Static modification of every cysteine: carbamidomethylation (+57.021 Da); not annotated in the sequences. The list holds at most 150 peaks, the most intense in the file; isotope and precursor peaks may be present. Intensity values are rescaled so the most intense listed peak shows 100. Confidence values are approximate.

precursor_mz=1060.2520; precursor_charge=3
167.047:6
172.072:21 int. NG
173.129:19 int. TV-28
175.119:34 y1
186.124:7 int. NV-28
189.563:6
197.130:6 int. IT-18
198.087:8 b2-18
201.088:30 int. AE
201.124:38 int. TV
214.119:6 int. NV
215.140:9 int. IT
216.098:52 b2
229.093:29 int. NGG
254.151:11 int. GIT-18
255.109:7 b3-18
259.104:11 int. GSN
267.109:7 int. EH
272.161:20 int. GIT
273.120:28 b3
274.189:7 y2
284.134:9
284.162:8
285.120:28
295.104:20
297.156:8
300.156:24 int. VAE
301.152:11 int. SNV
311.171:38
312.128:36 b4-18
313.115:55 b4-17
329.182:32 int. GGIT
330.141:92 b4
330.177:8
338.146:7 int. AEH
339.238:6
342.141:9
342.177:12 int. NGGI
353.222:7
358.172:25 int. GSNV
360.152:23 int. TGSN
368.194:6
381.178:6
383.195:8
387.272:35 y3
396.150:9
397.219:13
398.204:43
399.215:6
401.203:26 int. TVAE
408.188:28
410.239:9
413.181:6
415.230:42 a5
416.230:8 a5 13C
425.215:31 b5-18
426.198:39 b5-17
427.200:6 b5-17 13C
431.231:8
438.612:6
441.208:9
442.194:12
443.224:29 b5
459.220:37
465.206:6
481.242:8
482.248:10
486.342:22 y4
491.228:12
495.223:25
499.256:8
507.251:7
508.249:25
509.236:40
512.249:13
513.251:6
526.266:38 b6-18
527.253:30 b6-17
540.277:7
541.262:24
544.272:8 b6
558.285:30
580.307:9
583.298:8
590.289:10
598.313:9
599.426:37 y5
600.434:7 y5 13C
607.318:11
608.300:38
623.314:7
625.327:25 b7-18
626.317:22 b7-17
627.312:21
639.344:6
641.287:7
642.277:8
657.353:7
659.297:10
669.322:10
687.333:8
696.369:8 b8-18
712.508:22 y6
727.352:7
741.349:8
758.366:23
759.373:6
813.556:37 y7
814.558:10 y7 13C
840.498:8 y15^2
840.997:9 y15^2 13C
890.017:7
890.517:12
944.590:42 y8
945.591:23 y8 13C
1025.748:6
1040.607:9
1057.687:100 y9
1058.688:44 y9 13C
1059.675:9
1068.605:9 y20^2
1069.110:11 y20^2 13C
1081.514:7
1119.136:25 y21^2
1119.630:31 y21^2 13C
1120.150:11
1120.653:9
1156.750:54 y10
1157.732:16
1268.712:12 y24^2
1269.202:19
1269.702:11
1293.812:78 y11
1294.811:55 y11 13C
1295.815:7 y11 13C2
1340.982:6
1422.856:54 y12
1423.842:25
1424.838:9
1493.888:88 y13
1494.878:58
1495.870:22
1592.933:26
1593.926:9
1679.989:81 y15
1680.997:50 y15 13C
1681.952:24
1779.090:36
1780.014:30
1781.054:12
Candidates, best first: {"TNGGITVAEVTGSNVVSVAEHVLMTILVLVR": "firm"}
Chemical formula: C139H240N38O44S
Calculated monoisotopic mass: 3177.7431 Da
Precursor error: -2.8 ppm
Intensity explained: 62%
Observed mass: 3177.734 Da

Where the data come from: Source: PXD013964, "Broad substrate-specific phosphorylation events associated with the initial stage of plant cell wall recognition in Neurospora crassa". Material from Neurospora crassa was analysed. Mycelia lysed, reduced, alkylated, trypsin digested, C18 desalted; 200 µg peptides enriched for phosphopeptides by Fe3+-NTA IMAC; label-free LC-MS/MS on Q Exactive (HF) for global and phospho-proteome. Experimental condition: strain: FGSC 2489; genotype: wild type; medium: Vogel's salts, pre-grown on 2% sucrose; treatment: D-xylose; dose: 2 mM; time: 2 minute. The peptides result from digestion with trypsin.